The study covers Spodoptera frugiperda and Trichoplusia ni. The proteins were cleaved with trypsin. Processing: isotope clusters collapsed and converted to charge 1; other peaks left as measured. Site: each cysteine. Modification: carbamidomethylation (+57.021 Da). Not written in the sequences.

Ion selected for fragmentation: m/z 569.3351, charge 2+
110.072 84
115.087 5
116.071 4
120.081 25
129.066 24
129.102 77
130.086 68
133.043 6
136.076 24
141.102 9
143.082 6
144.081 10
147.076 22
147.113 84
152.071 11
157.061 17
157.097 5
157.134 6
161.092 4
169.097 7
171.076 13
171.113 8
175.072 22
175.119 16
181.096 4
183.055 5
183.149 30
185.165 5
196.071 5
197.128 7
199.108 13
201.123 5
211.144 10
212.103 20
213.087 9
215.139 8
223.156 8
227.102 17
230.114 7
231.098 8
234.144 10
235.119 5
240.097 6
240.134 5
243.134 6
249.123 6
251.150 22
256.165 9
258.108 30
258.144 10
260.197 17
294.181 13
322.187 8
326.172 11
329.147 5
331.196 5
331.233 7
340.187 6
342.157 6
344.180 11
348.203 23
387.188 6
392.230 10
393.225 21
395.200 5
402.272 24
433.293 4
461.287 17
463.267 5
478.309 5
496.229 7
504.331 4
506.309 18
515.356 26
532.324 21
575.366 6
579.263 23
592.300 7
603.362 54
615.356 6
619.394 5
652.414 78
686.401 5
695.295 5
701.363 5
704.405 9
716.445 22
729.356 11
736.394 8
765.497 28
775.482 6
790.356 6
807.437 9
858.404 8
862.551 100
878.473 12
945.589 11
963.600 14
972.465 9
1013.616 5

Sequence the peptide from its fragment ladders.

The precursor sits at m/z 569.3351 with charge 2+, so the neutral mass is 1136.656 Da.

y-ion series, C-terminus onward, starting at 19.018 (water plus a proton):
y1 147.113: +128.095 = K
y2 260.197: +113.084 = L/I
y3 331.233: +71.036 = A
y4 402.272: +71.039 = A
y5 515.356: +113.084 = L/I
y6 652.414: +137.058 = H
y7 765.497: +113.083 = L/I
y8 862.551: +97.054 = P
y9 963.600: +101.049 = T
Whole peptide (MH+) minus the last y ion: 174.06 = perhaps S + S

b ions read from the N-terminal end; the starting point is a proton (1.007):
b2 175.072: +174.065 = perhaps S + S
b? 736.394: +561.322 = an open gap
b? 807.437: +71.043 = A
b? 878.473: +71.036 = A
From the end of the b ladder to the whole peptide (MH+, less water): 241.18 = possibly K + L/I

What the steps support is {174.065}TPLHLAALK; they leave the rest open. I and L are not distinguished.

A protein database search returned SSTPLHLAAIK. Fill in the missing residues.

SS weighs 174.064, for the gap of 174.065.
Total: 1136.655 Da calculated, 1136.656 Da from the precursor.

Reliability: near certain, 99%
Fragment assignments: y_8 at 862.551; y_1 at 147.113; Imm-H at 110.072; y_6 at 652.414; y_1-H2O at 129.102; y_1-NH3 at 130.086; PLHLAA internal at 603.362; PL-CO internal at 183.149; b_3-H2O at 258.108; y_7 at 765.497; y_5 at 515.356; y_4 at 402.272; PLH internal at 348.203; LH internal at 251.150; b_2 at 175.072; a_2 at 147.076; PLHLA internal at 532.324; HLAA internal at 393.225; b_2-H2O at 157.061; y_2 at 260.197; PLHL internal at 461.287; y_9 at 963.600; TP internal at 199.108; b_9 at 878.473; y_9-H2O at 945.589; PL internal at 211.144; LAA internal at 256.165; b_8 at 807.437; LH-CO internal at 223.156; TP-CO internal at 171.113; HLA internal at 322.187; b_7 at 736.394; y_3 at 331.233; AA internal at 143.082; AA-CO internal at 115.087; TP-H2O internal at 181.096